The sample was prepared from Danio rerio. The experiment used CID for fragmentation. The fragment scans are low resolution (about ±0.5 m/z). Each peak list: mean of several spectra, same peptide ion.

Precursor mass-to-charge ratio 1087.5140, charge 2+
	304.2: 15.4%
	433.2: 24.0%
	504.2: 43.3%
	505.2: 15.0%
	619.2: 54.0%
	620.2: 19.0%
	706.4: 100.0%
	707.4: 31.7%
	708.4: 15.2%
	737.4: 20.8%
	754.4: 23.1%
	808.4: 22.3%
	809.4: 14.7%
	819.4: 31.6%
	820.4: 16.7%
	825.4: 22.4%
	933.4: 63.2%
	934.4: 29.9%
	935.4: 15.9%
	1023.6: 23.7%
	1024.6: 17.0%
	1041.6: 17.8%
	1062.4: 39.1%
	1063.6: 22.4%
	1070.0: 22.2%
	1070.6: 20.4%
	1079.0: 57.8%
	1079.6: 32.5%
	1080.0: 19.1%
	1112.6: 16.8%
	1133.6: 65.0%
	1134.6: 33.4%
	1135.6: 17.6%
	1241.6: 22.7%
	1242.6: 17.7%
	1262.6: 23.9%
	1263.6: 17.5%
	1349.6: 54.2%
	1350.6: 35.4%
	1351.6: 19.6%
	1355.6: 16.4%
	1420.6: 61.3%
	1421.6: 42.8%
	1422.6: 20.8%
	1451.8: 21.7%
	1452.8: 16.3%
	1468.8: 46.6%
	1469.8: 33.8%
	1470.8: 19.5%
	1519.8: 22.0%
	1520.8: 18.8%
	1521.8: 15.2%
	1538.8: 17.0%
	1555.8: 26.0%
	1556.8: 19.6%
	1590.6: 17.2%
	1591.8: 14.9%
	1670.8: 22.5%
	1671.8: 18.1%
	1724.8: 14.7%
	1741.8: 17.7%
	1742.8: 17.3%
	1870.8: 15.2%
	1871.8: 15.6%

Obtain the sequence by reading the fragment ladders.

Precursor: m/z 1087.5140; charge: 2+; neutral mass: 2173.013 Da.

y ions in order from the C-terminus, measured from water plus a proton (19.018):
y2 304.2: +285.2 = possibly E + R, or V + W
y3 433.2: +129.0 = E
y4 504.2: +71.0 = A
y5 619.2: +115.0 = D
y6 706.4: +87.2 = S
y7 819.4: +113.0 = L/I
y8 933.4: +114.0 = N
y9 1062.4: +129.0 = E
y10 1133.6: +71.2 = A
y11 1262.6: +129.0 = E
y12 1349.6: +87.0 = S
y13 1420.6: +71.0 = A
y14 1519.8: +99.2 = V
y15 1590.6: +70.8 = A
MH+ exceeds the last y ion by 583.4, corresponding to a gap that this step does not resolve

b ladder, starting at 1.007 for a proton, read from the N-terminus:
b 754.4: +753.4 = a gap that this step does not resolve
b 825.4: +71.0 = A
b 1041.6: +216.2 = possibly C + L/I, or D + T, or E + S
b 1112.6: +71.0 = A
b 1241.6: +129.0 = E
b 1355.6: +114.0 = N
b 1468.8: +113.2 = L/I
b 1555.8: +87.0 = S
b 1670.8: +115.0 = D
b 1741.8: +71.0 = A
b 1870.8: +129.0 = E
Going from the last b ion to the whole peptide (MH+ minus water): 285.2 = possibly E + R, or V + W

From these steps alone: [583.4 Da]AVASEAENLSDAE[285.2 Da]. L stands for leucine or isoleucine, which have the same mass.

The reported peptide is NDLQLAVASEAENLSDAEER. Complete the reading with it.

583.4 = NDLQL (calculated 583.297)
285.2 = ER (calculated 285.144)
Peptide mass: 2173.013 Da (calculated).

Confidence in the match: very strong, 99%
Assignments:
304.2,y2
433.2,y3
504.2,y4
619.2,y5
706.4,y6
819.4,y7
933.4,y8
1062.4,y9
1133.6,y10
1262.6,y11
1349.6,y12
1420.6,y13
1519.8,y14
1590.6,y15
754.4,b7
825.4,b8
1041.6,b10
1112.6,b11
1241.6,b12
1355.6,b13
1468.8,b14
1555.8,b15
1670.8,b16
1741.8,b17
1870.8,b18
737.4,b7-NH3
808.4,b8-NH3
1023.6,b10-H2O
1451.8,b14-NH3
1538.8,b15-NH3
1724.8,b17-NH3
1079.0,prec-H2O^2
505.2,y4 isotope
620.2,y5 isotope
707.4,y6 isotope
809.4,b8-NH3 isotope
820.4,y7 isotope
934.4,y8 isotope
1024.6,b10-H2O isotope
1063.6,y9 isotope
1134.6,y10 isotope
1242.6,b12 isotope
1263.6,y11 isotope
1350.6,y12 isotope
1421.6,y13 isotope
1452.8,b14-NH3 isotope
1469.8,b14 isotope
1520.8,y14 isotope
1556.8,b15 isotope
1671.8,b16 isotope
1742.8,b17 isotope
1871.8,b18 isotope